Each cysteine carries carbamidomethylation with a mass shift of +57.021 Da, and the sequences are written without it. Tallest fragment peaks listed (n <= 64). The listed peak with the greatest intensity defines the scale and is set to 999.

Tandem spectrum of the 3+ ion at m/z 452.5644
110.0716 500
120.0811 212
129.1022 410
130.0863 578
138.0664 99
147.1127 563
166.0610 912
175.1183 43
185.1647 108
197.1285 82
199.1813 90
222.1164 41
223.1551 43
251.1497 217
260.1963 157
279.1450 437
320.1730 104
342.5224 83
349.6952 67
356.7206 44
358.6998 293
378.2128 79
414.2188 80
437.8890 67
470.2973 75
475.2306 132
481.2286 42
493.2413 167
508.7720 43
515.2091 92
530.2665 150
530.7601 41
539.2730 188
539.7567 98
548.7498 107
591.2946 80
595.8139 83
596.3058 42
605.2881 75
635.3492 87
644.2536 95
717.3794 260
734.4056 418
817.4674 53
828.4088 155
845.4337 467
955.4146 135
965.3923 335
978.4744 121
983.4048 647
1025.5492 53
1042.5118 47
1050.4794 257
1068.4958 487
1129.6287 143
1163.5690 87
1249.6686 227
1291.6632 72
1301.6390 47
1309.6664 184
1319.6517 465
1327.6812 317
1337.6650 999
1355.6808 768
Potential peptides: no reliable match

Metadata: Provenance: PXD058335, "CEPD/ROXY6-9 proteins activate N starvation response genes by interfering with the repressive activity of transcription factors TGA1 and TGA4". Organism: Arabidopsis thaliana. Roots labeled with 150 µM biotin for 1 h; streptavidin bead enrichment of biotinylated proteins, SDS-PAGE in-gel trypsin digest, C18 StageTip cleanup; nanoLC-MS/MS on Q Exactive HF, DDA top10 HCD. Conditions of this sample: strain: Col-0; material: root; treatment: biotin 150 µM, 1 h; extract: streptavidin pull-down of biotinylated proteins. Proteins were proteolysed with trypsin. Acquisition instrument: Q Exactive HF. Processing: isotope clusters collapsed and converted to charge 1; other peaks left as measured.